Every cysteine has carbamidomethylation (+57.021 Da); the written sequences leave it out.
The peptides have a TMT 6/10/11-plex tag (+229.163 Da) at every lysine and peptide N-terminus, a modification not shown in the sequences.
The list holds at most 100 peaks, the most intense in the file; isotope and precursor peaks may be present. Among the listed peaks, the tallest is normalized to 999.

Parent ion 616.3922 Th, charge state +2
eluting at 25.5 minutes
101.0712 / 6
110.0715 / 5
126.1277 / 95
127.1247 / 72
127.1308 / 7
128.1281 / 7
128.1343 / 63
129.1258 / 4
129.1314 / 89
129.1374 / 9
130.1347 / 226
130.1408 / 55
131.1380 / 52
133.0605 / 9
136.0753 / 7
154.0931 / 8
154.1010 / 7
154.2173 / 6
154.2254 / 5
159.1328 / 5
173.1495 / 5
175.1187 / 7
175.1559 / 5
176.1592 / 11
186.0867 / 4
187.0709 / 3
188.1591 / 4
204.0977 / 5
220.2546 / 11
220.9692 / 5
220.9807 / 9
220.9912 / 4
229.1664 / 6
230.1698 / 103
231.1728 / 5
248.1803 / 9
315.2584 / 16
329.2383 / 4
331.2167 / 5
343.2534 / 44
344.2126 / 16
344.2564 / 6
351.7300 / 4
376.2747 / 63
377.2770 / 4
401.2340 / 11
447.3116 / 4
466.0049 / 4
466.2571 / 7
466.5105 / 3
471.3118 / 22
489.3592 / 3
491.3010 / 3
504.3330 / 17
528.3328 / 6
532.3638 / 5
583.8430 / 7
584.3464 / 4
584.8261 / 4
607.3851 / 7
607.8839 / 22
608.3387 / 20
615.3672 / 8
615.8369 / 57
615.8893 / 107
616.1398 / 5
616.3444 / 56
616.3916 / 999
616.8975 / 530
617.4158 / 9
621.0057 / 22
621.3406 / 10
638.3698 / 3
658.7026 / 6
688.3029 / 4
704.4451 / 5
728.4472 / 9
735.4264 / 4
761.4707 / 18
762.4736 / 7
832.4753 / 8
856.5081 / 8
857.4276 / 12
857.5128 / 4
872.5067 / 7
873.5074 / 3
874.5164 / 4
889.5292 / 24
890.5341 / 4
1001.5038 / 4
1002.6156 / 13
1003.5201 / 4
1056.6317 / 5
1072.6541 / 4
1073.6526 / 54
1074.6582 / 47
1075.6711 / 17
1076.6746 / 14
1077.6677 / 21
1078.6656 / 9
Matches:
1. LQGSLQK: fairly confident, 90%
Modified residues: only the fixed ones; Chemical formula: C49[13C]8H100N12[15N]2O15; Share of listed intensity explained: 78%; Bonds covered: 5 of 6; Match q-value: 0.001; Source protein: Tetratricopeptide repeat protein (DQK91_09365, A0A6P1ZHP8); Position in protein: 215-221; Species: Oceanidesulfovibrio marinus; Precursor neutral mass: 1230.770 Da
Marked peaks:
* 101.0712 = imm. Q
* 126.1277 = reporter ion
* 127.1247 = reporter ion
* 127.1308 = reporter ion
* 128.1281 = reporter ion
* 128.1343 = reporter ion
* 129.1258 = reporter ion
* 129.1314 = reporter ion
* 129.1374 = reporter ion
* 130.1347 = reporter ion
* 130.1408 = reporter ion
* 131.1380 = reporter ion
* 230.1698 = tag ion
* 231.1728 = tag ion isotope
* 315.2584 = a1
* 343.2534 = b1
* 344.2126 = y4-NH3²⁺
* 344.2564 = b1 isotope
* 376.2747 = y1
* 377.2770 = y1 isotope
* 471.3118 = b2
* 504.3330 = y2
* 528.3328 = b3
* 607.3851 = prec-H2O²⁺
* 616.3916 = prec²⁺
* 616.8975 = prec²⁺ isotope
* 704.4451 = y4
* 728.4472 = b5
* 761.4707 = y5
* 762.4736 = y5 isotope
* 856.5081 = b6
* 857.5128 = b6 isotope
* 872.5067 = y6-NH3
* 873.5074 = y6-NH3 isotope
* 889.5292 = y6
* 890.5341 = y6 isotope

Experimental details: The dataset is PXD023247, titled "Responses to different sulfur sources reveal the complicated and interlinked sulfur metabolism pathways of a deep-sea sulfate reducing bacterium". Source organism: Oceanidesulfovibrio marinus. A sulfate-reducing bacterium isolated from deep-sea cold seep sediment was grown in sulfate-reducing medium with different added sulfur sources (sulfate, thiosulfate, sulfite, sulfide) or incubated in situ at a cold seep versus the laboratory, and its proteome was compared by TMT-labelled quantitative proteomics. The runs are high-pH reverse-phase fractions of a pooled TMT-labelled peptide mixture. Sample conditions: run type: fraction series; strain: CS1; material: cells. Protein digestion was performed with trypsin. Peptides were fragmented with HCD and the spectra were recorded on Q Exactive Plus.